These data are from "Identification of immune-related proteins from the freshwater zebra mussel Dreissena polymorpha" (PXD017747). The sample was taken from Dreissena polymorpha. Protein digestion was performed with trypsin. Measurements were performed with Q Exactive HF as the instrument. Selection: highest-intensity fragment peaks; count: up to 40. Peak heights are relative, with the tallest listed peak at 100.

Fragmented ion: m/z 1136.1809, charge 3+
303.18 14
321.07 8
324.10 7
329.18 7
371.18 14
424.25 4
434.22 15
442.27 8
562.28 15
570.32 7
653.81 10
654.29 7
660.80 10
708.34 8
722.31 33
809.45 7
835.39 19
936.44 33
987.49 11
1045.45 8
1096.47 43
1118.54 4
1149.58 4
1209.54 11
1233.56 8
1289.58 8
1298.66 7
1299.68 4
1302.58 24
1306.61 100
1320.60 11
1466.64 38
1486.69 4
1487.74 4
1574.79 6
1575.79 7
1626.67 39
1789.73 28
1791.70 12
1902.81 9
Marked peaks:
m/z 303.18: y2
m/z 434.22: y3
m/z 562.28: y4
m/z 722.31: y5
m/z 835.39: y6
m/z 936.44: y7
m/z 1096.47: y8
m/z 1209.54: y9
m/z 1306.61: y10
m/z 653.81: y10^2
m/z 1466.64: y11
m/z 1626.67: y12
m/z 1789.73: y13
m/z 1902.81: y14
m/z 329.18: b4
m/z 442.27: b5
m/z 570.32: b6
m/z 987.49: b10
m/z 1118.54: b11
m/z 1233.56: b12
m/z 1320.60: b13
m/z 1289.58: y10-NH3
m/z 424.25: b5-H2O
m/z 809.45: b9-H2O
m/z 1302.58: b13-H2O
m/z 1486.69: b15-H2O
m/z 321.07: internal C[Carbamidomethyl]C[Carbamidomethyl]
m/z 324.10: internal YC[Carbamidomethyl]
What it could be:
#1 TLGGIQGSIC[Carbamidomethyl]MDSIALYC[Carbamidomethyl]C[Carbamidomethyl]PLC[Carbamidomethyl]TLC[Carbamidomethyl]QMQR - 99%
Precursor mass error: +2.0 ppm
Explained intensity: 85%
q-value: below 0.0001
Source protein: Cornifelin (DPMN_054661, A0A9D4CPW3)
Protein's organism: Dreissena polymorpha
Order not shown by the fragments: T1-G4, G7-C10, I14-A15, Q28-R29